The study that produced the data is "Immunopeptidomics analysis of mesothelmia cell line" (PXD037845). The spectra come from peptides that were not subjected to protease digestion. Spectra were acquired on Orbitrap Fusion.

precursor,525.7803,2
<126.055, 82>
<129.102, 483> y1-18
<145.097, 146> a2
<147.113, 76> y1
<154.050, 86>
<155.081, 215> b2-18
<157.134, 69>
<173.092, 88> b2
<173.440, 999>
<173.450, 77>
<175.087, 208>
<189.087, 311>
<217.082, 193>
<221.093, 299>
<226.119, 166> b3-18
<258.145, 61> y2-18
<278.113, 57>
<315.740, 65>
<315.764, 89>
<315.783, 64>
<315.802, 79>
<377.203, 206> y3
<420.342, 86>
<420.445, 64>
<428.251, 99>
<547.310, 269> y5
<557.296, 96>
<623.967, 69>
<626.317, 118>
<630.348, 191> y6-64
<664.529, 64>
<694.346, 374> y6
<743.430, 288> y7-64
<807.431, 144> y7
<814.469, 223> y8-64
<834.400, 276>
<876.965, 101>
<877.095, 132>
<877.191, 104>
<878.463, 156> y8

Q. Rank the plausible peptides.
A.
1) ATALM[Oxidation]GLTEK 99%

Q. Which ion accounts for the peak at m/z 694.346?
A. The peak at m/z 694.346 comes from y6, that is, the last 6 residues (MGLTEK), charge 1+.